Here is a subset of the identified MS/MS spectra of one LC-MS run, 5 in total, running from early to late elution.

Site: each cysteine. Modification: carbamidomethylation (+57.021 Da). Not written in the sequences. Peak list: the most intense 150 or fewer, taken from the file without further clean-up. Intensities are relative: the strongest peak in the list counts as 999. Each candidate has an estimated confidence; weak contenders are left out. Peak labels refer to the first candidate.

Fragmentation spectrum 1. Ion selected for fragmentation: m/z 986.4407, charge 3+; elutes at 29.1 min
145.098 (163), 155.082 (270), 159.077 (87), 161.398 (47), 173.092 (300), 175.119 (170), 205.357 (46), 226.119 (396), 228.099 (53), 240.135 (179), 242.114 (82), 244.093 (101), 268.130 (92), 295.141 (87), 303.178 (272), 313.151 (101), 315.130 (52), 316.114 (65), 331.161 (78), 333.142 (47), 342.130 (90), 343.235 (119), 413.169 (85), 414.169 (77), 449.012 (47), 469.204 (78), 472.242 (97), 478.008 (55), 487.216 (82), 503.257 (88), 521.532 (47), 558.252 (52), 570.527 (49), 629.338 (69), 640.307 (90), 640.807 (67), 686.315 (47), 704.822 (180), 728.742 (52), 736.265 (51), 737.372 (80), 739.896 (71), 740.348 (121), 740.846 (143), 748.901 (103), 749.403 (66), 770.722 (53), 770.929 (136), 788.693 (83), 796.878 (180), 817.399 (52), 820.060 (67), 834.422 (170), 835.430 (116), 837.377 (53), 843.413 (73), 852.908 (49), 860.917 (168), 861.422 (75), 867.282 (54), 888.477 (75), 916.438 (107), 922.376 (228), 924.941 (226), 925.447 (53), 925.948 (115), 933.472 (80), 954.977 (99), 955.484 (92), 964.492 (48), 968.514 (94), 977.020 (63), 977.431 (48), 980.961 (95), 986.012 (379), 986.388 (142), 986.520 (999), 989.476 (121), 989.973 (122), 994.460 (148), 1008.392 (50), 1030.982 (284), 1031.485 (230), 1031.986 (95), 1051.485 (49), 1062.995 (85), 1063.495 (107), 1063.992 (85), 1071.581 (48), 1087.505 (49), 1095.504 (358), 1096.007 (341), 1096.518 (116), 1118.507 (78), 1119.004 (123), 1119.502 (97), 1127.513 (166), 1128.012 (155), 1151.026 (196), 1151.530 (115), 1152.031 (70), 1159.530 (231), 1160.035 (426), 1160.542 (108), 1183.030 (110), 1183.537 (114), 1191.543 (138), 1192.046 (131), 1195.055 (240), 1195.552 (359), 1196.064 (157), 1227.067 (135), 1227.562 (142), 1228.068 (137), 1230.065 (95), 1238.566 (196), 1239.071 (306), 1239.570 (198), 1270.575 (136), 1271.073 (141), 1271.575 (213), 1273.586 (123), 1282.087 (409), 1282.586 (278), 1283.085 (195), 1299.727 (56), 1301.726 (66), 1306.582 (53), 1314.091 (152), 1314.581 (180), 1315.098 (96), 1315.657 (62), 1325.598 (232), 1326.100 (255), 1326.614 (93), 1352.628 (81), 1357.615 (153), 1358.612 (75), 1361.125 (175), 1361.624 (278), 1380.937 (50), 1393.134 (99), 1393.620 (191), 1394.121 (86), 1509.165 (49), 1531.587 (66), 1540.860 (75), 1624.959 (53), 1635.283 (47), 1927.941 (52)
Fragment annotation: y1 (175.119), y2 (303.178), y4 (503.257), y5 (640.307), y6 (737.372), y7 (834.422), y8 (994.460), y11^2 (704.822), y12^2 (740.348), y13^2 (796.878), y14^2 (860.917), y15^2 (924.941), y16^2 (989.476), y17^2 (1062.995), y18^2 (1127.513), y19^2 (1191.543), y20^2 (1227.067), y21^2 (1270.575), y22^2 (1314.091), y23^2 (1357.615), y24^2 (1393.134), b2 (173.092), b4 (331.161), b21^2 (1159.530), y7-NH3 (817.399), y8-NH3 (977.431), y15-NH3^2 (916.438), y16-NH3^2 (980.961), y17-CH4SO^2 (1030.982), y18-CH4SO^2 (1095.504), y18-H2O^2 (1118.507), y18-NH3^2 (1119.004), y19-NH3^2 (1183.030), y20-CH4SO^2 (1195.055), y21-CH4SO^2 (1238.566), y22-CH4SO^2 (1282.087), y23-CH4SO^2 (1325.598), y24-CH4SO^2 (1361.125), b2-H2O (155.082), b3-H2O (226.119), b4-H2O (313.151), b6-H2O (487.216), b7-H2O (558.252), b8-H2O (686.315), a2 (145.098), int(AS) (159.077), int(ASSS) (333.142), y12^2 13C (740.846), y7 13C (835.430), y14^2 13C (861.422), y15^2 13C (925.447), y15^2 13C2 (925.948), y16^2 13C (989.973), y17-CH4SO^2 13C (1031.485), y17-CH4SO^2 13C2 (1031.986), y17^2 13C (1063.495), y17^2 13C2 (1063.992), y18-CH4SO^2 13C (1096.007), y18-CH4SO^2 13C2 (1096.518), y18-NH3^2 13C (1119.502), y18^2 13C (1128.012), b21^2 13C (1160.035), b21^2 13C2 (1160.542), y19-NH3^2 13C (1183.537), y19^2 13C (1192.046), y20-CH4SO^2 13C (1195.552), y20-CH4SO^2 13C2 (1196.064), y20^2 13C (1227.562), y20^2 13C2 (1228.068), y21-CH4SO^2 13C (1239.071), y21-CH4SO^2 13C2 (1239.570), y21^2 13C (1271.073), y21^2 13C2 (1271.575), y22-CH4SO^2 13C (1282.586), y22-CH4SO^2 13C2 (1283.085), y22^2 13C (1314.581), y23-CH4SO^2 13C (1326.100), y24-CH4SO^2 13C (1361.624)
Top candidate: ATASSSAQEM[Oxidation]EQQLAERECPPHAEQR
Est. probability: 99%
Theoretical neutral mass: 2956.3039 Da

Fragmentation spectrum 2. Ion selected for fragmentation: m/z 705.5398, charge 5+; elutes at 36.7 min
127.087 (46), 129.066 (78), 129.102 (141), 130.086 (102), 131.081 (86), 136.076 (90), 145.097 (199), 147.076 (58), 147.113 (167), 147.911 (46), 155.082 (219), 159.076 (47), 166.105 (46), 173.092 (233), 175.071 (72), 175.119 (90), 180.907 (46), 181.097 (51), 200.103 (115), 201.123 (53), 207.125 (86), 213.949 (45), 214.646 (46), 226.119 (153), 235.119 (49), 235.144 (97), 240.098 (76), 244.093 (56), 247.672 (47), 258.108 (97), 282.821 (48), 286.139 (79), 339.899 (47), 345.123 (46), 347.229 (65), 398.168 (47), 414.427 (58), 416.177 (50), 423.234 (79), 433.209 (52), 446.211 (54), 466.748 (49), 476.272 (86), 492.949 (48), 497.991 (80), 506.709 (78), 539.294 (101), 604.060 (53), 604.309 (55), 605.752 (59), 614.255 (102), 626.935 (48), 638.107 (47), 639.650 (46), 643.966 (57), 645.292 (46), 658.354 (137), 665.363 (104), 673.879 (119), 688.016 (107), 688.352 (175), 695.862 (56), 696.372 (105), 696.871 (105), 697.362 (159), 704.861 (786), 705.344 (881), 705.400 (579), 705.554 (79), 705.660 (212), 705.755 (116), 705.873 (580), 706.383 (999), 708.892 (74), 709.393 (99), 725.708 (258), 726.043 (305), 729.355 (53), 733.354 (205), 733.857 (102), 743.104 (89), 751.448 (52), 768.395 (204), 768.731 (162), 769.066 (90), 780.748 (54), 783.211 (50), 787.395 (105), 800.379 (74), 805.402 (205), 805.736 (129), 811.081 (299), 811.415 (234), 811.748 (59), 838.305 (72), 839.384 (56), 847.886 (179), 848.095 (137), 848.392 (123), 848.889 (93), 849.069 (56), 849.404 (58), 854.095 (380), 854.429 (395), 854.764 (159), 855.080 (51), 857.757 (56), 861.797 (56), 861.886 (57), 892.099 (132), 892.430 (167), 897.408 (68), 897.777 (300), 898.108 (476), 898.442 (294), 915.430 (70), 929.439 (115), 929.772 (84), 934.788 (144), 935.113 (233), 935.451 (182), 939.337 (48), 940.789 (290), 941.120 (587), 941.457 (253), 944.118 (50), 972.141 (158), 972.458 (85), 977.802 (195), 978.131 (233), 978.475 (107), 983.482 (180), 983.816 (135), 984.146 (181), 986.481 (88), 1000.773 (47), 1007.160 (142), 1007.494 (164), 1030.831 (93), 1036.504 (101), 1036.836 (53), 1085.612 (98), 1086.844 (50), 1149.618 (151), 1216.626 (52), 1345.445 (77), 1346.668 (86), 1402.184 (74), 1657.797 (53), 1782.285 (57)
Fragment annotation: y1 (147.113), y9 (1085.612), y12^2 (708.892), y17^3 (688.016), y18^3 (725.708), y19^3 (768.395), y20^3 (811.081), y21^3 (854.095), y22^3 (897.777), y23^3 (940.789), y24^3 (983.482), y25^3 (1007.160), b2 (173.092), y1-H2O (129.102), y1-NH3 (130.086), b2-H2O (155.082), b3-H2O (226.119), a2 (145.097), int(SAQE) (416.177), y17^3 13C (688.352), y12^2 13C (709.393), y18^3 13C (726.043), y19^3 13C (768.731), y19^3 13C2 (769.066), y20^3 13C (811.415), y20^3 13C2 (811.748), y21^3 13C (854.429), y21^3 13C2 (854.764), y22^3 13C (898.108), y22^3 13C2 (898.442), y23^3 13C (941.120), y23^3 13C2 (941.457), y24^3 13C (983.816), y24^3 13C2 (984.146), y25^3 13C (1007.494)
Top candidate: ATASSSAQEMEQQLAERECPPHAEQRQPTKK
Est. probability: 90%
Theoretical neutral mass: 3522.6580 Da

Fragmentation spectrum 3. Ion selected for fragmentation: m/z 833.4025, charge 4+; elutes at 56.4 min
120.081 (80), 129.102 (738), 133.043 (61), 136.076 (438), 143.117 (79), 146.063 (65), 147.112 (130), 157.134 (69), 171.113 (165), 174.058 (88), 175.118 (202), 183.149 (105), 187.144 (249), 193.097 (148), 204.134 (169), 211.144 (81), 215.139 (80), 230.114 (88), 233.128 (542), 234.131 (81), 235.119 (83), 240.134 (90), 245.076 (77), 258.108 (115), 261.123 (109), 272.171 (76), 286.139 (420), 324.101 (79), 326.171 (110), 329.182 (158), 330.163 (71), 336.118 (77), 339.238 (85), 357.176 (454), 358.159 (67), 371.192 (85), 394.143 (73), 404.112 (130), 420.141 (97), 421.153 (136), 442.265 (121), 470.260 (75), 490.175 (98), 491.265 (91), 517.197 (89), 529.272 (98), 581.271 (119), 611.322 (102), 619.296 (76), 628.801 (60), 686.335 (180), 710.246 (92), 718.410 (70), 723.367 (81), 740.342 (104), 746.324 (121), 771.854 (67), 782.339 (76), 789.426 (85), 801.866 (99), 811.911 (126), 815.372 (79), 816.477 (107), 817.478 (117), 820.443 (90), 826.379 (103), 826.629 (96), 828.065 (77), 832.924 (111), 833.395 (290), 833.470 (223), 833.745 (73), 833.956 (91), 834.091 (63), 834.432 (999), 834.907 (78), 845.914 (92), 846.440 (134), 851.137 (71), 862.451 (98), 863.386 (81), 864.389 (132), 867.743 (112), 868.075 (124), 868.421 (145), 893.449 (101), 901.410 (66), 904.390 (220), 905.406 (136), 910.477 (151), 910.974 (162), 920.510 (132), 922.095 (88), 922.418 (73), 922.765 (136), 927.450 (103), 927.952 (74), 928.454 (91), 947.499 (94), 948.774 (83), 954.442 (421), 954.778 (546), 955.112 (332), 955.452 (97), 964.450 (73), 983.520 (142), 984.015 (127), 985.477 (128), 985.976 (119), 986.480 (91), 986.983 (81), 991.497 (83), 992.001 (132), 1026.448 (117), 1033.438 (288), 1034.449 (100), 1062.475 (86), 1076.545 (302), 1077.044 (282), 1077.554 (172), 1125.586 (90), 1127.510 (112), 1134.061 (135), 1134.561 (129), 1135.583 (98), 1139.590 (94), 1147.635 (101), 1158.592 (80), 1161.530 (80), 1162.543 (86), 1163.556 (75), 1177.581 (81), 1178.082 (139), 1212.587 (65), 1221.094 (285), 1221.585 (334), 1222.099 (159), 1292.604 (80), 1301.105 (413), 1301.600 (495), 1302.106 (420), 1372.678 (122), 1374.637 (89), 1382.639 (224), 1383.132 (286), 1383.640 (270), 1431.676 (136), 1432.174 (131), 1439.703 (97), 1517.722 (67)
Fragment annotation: y1 (175.118), y6 (740.342), y7 (868.421), y9 (1125.586), y16^2 (983.520), y17^2 (1076.545), y18^2 (1134.061), y19^2 (1177.581), y20^2 (1221.094), y21^2 (1301.105), y21^3 (867.743), y22^2 (1382.639), y22^3 (922.095), y23^3 (954.442), b2 (171.113), b3 (286.139), b4 (357.176), b5 (470.260), b25^3 (985.477), y10-NH3^2 (619.296), y13-NH3^2 (826.379), y20-NH3^2 (1212.587), y21-NH3^2 (1292.604), a2 (143.117), a4 (329.182), a5 (442.265), precursor^4 (833.395), int(ADA) (258.108), int(ADAI) (371.192), int(PYC) (421.153), int(PYCSSD) (710.246), imm(C(cam)) (133.043), imm(Y) (136.076), y21^3 13C (868.075), y23^3 13C (954.778), y23^3 13C2 (955.112), y23^3 13C3 (955.452), y16^2 13C (984.015), y17^2 13C (1077.044), y17^2 13C2 (1077.554), y18^2 13C (1134.561), y19^2 13C (1178.082), y21^2 13C (1301.600), y21^2 13C2 (1302.106), y22^2 13C (1383.132), y22^2 13C2 (1383.640)
Top candidate: VADAIPYCSSDWALLREEEKEKYAEMAR
Est. probability: 99%
Theoretical neutral mass: 3329.5697 Da

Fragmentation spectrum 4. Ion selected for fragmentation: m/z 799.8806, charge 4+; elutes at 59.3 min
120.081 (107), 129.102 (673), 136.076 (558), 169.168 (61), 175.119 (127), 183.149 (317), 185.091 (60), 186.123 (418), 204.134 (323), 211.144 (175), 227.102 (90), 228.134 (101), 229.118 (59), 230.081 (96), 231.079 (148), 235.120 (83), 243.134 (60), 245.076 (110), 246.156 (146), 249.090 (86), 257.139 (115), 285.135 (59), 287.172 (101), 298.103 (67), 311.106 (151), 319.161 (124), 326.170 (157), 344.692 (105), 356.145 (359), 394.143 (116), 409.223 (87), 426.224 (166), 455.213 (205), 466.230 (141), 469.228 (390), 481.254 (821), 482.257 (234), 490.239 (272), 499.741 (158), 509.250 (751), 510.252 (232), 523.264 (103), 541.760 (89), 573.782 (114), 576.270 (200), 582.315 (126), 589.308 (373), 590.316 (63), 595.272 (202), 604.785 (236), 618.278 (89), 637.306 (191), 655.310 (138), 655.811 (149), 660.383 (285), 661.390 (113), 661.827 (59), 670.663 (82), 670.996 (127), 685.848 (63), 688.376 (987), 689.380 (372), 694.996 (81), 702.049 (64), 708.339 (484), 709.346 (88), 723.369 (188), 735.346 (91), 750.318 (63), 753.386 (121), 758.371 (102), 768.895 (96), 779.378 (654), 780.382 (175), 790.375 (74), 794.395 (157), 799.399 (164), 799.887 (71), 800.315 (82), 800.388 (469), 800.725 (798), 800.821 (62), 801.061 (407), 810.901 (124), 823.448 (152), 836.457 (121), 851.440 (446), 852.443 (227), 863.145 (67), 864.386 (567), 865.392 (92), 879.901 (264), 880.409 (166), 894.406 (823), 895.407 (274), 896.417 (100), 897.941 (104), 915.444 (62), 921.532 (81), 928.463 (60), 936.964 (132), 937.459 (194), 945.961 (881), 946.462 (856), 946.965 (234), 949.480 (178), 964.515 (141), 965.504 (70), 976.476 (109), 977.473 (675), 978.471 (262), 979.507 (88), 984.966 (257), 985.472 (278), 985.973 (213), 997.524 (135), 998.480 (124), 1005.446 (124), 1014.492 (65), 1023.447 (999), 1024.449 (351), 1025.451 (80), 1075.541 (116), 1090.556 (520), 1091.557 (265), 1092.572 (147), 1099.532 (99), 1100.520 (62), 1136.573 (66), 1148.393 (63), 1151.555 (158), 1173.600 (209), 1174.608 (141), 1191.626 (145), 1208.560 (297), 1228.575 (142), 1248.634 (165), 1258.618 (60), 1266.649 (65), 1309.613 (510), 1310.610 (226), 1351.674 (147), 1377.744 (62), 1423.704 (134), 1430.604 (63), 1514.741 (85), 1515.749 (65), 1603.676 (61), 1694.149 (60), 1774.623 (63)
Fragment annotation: y2 (204.134), y3 (319.161), y4 (466.230), y5 (595.272), y6 (723.369), y7 (836.457), y8 (964.515), y10 (1191.626), y11 (1351.674), y12 (1514.741), y14^2 (879.901), y16^2 (984.966), b4 (490.239), b5 (589.308), b6 (688.376), b6^2 (344.692), b7 (851.440), b7^2 (426.224), b8 (998.480), b8^2 (499.741), b9 (1099.532), b10 (1228.575), y1-H2O (129.102), y2-H2O (186.123), y9-NH3 (1075.541), y16-NH3^2 (976.476), b9-NH3^2 (541.760), a6 (660.383), a7 (823.448), int(PID) (326.170), int(EPID) (455.213), int(PIDEY) (618.278), imm(F) (120.081), imm(Y) (136.076), b5 13C (590.316), a6 13C (661.390), b6 13C (689.380), b7 13C (852.443), y14^2 13C (880.409), y16^2 13C (985.472), y16^2 13C2 (985.973), y12 13C (1515.749)
Top candidate: RGFEVVYM[Oxidation]TEPIDEYCVQQLKEFDGK
Est. probability: 99%
Theoretical neutral mass: 3195.4893 Da

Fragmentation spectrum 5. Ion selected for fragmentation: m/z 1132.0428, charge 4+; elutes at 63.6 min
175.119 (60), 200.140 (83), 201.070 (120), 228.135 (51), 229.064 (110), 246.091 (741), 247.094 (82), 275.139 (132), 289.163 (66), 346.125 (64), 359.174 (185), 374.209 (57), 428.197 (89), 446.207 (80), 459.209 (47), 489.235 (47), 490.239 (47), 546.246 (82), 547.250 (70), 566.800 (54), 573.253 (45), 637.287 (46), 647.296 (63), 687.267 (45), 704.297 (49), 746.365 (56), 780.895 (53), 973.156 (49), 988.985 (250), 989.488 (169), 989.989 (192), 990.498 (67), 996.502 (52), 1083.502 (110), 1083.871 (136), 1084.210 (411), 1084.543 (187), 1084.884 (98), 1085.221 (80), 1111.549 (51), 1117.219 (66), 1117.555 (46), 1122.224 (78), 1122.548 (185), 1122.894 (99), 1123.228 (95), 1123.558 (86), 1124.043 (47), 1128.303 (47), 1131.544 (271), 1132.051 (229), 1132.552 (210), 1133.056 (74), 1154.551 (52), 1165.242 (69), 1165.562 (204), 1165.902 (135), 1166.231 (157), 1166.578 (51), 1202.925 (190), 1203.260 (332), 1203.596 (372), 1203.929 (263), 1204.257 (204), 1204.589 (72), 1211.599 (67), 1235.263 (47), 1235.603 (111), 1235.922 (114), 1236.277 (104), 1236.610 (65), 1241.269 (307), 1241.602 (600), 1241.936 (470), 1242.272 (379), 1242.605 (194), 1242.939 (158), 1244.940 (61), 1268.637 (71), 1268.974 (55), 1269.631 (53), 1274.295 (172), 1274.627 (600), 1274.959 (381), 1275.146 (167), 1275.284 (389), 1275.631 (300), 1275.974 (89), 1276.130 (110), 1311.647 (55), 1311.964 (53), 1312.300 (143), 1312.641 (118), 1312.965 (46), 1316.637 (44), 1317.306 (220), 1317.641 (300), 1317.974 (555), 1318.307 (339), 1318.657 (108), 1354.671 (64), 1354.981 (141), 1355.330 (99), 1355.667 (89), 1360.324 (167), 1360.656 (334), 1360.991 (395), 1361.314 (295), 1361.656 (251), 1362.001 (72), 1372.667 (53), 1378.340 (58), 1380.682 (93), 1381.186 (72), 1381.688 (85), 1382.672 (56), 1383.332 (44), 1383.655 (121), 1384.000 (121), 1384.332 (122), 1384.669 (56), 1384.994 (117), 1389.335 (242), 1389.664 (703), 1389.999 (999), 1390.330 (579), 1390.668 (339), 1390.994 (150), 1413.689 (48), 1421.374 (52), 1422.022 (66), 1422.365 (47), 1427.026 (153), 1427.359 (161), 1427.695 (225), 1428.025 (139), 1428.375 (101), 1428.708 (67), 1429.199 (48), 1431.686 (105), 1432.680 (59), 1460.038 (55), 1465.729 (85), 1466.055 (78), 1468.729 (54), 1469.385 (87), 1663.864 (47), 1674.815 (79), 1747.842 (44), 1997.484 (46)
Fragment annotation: y1 (175.119), y2 (289.163), y10^2 (566.800), y17^2 (988.985), y23^2 (1274.627), y25^2 (1380.682), y27^3 (996.502), y29^3 (1083.871), y30^3 (1122.224), y31^3 (1165.242), y32^3 (1202.925), y33^3 (1241.269), y34^3 (1274.295), y35^3 (1317.306), y36^3 (1360.324), y37^3 (1389.335), y38^3 (1427.026), b2 (246.091), b3 (359.174), b4 (446.207), b6 (704.297), b26^2 (1431.686), y12-NH3 (1372.667), b2-NH3 (229.064), b4-H2O (428.197), b6-NH3 (687.267), int(NL-CO) (200.140), int(NL) (228.135), int(SEE) (346.125), int(LSEE) (459.209), b2 13C (247.094), y17^2 13C (989.488), y17^2 13C2 (989.989), y17^2 13C3 (990.498), y29^3 13C (1084.210), y29^3 13C2 (1084.543), y29^3 13C3 (1084.884), y32^3 13C (1203.260), y32^3 13C2 (1203.596), y32^3 13C3 (1203.929), y33^3 13C (1241.602), y33^3 13C2 (1241.936), y33^3 13C3 (1242.272), y35^3 13C (1317.641), y35^3 13C2 (1317.974), y35^3 13C3 (1318.307), y36^3 13C (1360.656), y36^3 13C2 (1360.991), y36^3 13C3 (1361.314), y25^2 13C (1381.186), y25^2 13C2 (1381.688), y37^3 13C (1389.664), y37^3 13C2 (1389.999), y37^3 13C3 (1390.330), y38^3 13C (1427.359), y38^3 13C2 (1427.695), y38^3 13C3 (1428.025)
Top candidate: MNLSEEVDLEDYVARPDKISGADINSICQESGMLAVRENR with an M+1 precursor
Est. probability: 90%
Theoretical neutral mass: 4523.1367 Da

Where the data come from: The sample was taken from Homo sapiens. Sample conditions: clinical group: histologically normal; time: fetal; material: ovary; extract: basic reversed-phase peptide fractionation; method: basic reversed-phase fractionation, LTQ Orbitrap Elite; fraction: 24. The protein sample was treated with trypsin for digestion. The technique used to fragment the peptides was HCD.